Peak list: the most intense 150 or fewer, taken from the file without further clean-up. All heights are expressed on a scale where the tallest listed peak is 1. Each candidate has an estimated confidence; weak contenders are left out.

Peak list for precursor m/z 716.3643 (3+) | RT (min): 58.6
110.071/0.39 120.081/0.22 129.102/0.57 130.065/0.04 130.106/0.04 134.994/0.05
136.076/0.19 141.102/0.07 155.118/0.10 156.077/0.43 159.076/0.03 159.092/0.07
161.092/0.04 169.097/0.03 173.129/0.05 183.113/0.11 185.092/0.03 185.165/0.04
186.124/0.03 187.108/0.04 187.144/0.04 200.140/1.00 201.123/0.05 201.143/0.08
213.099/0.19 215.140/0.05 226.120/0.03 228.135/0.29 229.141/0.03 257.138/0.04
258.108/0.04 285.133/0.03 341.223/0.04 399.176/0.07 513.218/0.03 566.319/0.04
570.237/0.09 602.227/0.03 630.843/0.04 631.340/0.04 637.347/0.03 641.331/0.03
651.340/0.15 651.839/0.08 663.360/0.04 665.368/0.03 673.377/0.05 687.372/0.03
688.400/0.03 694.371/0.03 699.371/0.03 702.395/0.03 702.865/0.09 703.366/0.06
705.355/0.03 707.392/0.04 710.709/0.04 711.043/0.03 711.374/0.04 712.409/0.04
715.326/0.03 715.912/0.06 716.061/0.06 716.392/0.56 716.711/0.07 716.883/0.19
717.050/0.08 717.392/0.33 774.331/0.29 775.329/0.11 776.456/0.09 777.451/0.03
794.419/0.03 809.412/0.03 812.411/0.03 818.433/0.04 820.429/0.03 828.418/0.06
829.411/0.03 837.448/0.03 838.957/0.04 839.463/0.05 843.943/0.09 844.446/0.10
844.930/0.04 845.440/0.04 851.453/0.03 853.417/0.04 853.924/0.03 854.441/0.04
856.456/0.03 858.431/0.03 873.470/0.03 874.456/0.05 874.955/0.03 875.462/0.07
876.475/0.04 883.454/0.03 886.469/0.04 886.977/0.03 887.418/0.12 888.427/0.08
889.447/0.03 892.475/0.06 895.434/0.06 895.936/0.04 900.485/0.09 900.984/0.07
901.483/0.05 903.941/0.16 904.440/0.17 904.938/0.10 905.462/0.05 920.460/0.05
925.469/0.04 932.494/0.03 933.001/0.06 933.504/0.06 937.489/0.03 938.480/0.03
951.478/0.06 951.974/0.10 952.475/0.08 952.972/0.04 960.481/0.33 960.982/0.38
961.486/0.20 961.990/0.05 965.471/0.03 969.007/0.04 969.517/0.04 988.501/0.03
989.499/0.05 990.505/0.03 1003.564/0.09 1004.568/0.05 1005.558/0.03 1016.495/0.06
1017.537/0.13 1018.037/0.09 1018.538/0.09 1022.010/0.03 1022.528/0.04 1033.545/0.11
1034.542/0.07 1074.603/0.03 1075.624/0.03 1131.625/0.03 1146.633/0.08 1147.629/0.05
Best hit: NILTNRYKQEIGFGNWGH, probability 99%
Chemical formula: C97H143N29O27; Monoisotopic mass: 2146.0708 Da; Mass error: +0.1 ppm; Bond coverage: 14 of 17; Protein match: Mid1-interacting protein 1 (MID1IP1, Q9NPA3); Taxon: Homo sapiens; Residues whose order the peaks leave open: N1-I2, N5-R6, G12-F13
Interpreted peaks: y1 156.077 | y2 213.099 | y3 399.176 | y4 513.218 | y5 570.237 | y7 774.331 | y8 887.418 | y14^2 853.417 | y15^2 903.941 | y16^2 960.481 | b2 228.135 | b3 341.223 | b6 712.409 | b7 875.462 | b8 1003.564 | b9 1131.625 | b9^2 566.319 | b10^2 630.843 | b11^2 687.372 | y15-NH3^2 895.434 | y16-H2O^2 951.478 | y16-NH3^2 951.974 | b7-NH3 858.431 | b12-NH3^2 707.392 | b14-NH3^2 809.412 | a2 200.140 | int. LT-CO 187.144 | int. LT 215.140 | int. QE 258.108 | imm(H) 110.071 | imm(F) 120.081 | imm(Y) 136.076 | imm(W) 159.092 | a2 iso1 201.143 | b10^2 iso1 631.340 | y7 iso1 775.329 | y14^2 iso1 853.924 | y8 iso1 888.427 | y15-NH3^2 iso1 895.936 | y15^2 iso1 904.440 | y15^2 iso2 904.938 | y16-NH3^2 iso1 952.475 | y16-NH3^2 iso2 952.972 | y16^2 iso1 960.982 | y16^2 iso2 961.486 | y16^2 iso3 961.990 | b8 iso1 1004.568

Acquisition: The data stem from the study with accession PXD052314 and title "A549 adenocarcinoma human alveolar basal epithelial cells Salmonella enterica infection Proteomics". Species in the dataset: Escherichia coli and Homo sapiens. Experimental condition: strain: A549; material: cells. A protease was not used on the sample before the peptides were measured. Recorded with HCD fragmentation (instrument: Orbitrap Exploris 480).